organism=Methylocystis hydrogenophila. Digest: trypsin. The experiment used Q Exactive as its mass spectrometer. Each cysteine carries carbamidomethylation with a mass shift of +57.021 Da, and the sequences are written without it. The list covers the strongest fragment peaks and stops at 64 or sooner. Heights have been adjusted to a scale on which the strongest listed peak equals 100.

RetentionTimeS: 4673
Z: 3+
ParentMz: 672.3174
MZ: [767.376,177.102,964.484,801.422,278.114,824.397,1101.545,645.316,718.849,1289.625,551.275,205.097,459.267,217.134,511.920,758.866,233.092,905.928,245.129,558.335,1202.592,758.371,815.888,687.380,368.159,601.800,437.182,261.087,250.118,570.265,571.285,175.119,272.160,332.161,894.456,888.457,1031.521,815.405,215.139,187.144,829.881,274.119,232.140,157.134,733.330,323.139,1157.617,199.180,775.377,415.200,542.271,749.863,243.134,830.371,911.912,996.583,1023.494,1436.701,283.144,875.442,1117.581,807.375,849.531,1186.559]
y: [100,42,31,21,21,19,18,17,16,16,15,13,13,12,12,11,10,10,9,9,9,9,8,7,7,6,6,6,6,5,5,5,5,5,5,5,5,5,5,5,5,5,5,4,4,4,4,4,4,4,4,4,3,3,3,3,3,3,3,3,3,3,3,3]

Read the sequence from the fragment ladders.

Precursor m/z 672.3174, charge 3+, neutral mass 2013.930 Da.

y ions: C-terminus first, starting mass water plus a proton (19.018):
y1 175.119: +156.101 = R
y2 232.140: +57.021 = G
y4 459.267: +227.127 = tentatively A + R, or L/I + N, or Q + V, order unknown
y5 558.335: +99.068 = V
y6 687.380: +129.045 = E
y7 801.422: +114.042 = N
y8 964.484: +163.062 = Y
y9 1101.545: +137.061 = H
y10 1202.592: +101.047 = T
y11 1289.625: +87.033 = S
y12 1436.701: +147.076 = F
Gap from the last y ion to MH+: 578.24 = an open gap

Reading from the N-terminal end, the b series starts at a proton (1.007):
b2 205.097: +204.090 = tentatively F + G, order unknown
b3 368.159: +163.062 = Y

Between the cleavages of b 368.159 and y 1436.701, by the precursor mass: 211.08 = tentatively N + P, order unknown

Reading, N- to C-terminus: <gap 204.090>Y<gap 211.08>FSTHYNEV<gap 227.127>GR (unresolved stretches are given as masses).

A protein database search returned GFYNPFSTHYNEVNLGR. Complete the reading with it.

- GF: calculated 204.090, observed 204.090
- NP: calculated 211.096, observed 211.08
- NL: calculated 227.127, observed 227.127
Calculated mass 2013.933 Da; observed 2013.930 Da.

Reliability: 0.99
Ions assigned:
175.119 y1
232.140 y2
459.267 y4
558.335 y5
687.380 y6
801.422 y7
964.484 y8
1101.545 y9
551.275 y9++
1202.592 y10
601.800 y10++
1289.625 y11
645.316 y11++
1436.701 y12
718.849 y12++
767.376 y13++
824.397 y14++
905.928 y15++
205.097 b2
368.159 b3
542.271 y9-H2O++
758.371 y13-H2O++
758.866 y13-NH3++
815.888 y14-NH3++
911.912 b16-H2O++
177.102 a2
217.134 internal PF-CO
245.129 internal PF
250.118 internal YN-CO
278.114 internal YN
332.161 internal PFS
570.265 internal PFSTH
733.330 internal PFSTHY